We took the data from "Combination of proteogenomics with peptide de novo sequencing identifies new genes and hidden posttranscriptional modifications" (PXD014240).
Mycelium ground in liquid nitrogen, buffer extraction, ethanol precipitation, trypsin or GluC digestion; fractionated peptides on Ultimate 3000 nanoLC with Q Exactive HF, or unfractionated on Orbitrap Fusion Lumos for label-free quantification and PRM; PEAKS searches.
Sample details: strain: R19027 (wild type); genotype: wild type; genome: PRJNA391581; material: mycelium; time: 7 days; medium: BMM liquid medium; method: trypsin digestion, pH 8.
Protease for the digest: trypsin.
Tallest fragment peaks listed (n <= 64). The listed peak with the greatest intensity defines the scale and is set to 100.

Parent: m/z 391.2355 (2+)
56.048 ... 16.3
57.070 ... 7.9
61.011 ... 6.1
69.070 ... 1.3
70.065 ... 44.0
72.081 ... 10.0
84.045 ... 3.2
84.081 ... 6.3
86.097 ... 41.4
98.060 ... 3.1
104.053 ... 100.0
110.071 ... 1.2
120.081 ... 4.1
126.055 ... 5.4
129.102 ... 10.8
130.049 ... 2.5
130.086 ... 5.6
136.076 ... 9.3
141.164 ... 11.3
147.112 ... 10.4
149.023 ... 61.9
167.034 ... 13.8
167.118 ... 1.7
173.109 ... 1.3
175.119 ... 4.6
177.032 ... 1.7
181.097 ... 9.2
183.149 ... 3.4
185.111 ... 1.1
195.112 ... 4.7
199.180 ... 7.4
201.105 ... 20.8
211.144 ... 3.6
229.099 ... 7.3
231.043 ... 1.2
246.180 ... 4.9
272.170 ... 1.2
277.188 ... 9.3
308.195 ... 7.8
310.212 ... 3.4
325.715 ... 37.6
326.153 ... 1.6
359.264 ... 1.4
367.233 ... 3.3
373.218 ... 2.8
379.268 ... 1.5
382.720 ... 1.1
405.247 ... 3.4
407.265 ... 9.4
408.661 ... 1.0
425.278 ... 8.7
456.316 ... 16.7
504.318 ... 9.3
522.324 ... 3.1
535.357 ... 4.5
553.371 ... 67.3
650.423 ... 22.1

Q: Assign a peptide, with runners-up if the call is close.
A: MPPPIVK (confidence 0.99)

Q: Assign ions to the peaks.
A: M immonium at 104.05; y5 at 553.37; P immonium at 70.07; L/I immonium at 86.10; y6++ at 325.72; y6 at 650.42; a2 at 201.11; y4 at 456.32; y1-H2O at 129.10; y1 at 147.11; V immonium at 72.08; internal PPIV at 407.27; internal PPPIV at 504.32; y5++ at 277.19; internal PPI at 308.20; b2 at 229.10; K-NH3 immonium at 84.08; y1-NH3 at 130.09; y2 at 246.18; internal PP at 195.11; internal PI at 211.14; internal PIV at 310.21; internal PPPI at 405.25; internal PI-CO at 183.15; internal PP-CO at 167.12; b3 at 326.15; y3 at 359.26; precursor-NH3++ at 382.72

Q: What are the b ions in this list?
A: b2 and b3.

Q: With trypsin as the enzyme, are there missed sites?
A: No missed sites.

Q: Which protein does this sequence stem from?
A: fumarate hydratase (SMACR_05224, A0A8S8ZTA8), residues 105 to 111.

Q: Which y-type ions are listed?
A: y1, y2, y3, y4, y5 and y6.